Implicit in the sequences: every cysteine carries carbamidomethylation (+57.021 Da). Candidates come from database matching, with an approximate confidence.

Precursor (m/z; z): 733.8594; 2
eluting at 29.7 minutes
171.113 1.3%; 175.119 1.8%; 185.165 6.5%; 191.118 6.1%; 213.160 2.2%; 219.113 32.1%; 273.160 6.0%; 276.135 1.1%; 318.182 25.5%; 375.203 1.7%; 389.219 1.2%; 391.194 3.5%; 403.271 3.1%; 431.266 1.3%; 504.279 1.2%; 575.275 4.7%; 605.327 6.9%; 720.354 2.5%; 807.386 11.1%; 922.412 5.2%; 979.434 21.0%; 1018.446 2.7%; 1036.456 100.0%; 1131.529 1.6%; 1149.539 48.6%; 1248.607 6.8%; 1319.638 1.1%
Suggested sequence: FAVIGGDSDTISER
How sure: 99%
Not ruled out: n/a
Molecular formula: C62H99N17O24
Calculated mass: 1465.7049 Da
Bond coverage: 12 of 13
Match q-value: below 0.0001
Protein: Proteasome subunit alpha 2 (prcA2, A0A0D8FY35)
Assigned peaks: y10 = 1036.456, y11 = 1149.539, b2 = 219.113, b3 = 318.182, y9 = 979.434, y7 = 807.386, y5 = 605.327, y12 = 1248.607, int. VI-28 = 185.165, a2 = 191.118, y8 = 922.412, y11^2 = 575.275, y3 = 391.194, a4 = 403.271, y10-18 = 1018.446, y6 = 720.354, int. VI = 213.160, y1 = 175.119, y11-18 = 1131.529, int. AV = 171.113, b4 = 431.266, y4 = 504.279, y13 = 1319.638

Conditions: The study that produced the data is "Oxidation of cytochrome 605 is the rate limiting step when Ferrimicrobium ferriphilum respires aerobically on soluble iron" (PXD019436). Sample species: Ferrimicrobium acidiphilum DSM 19497. The sample: strain: DSM 19497; material: cells. Proteolysis was carried out with trypsin. These are HCD spectra acquired on Orbitrap Fusion.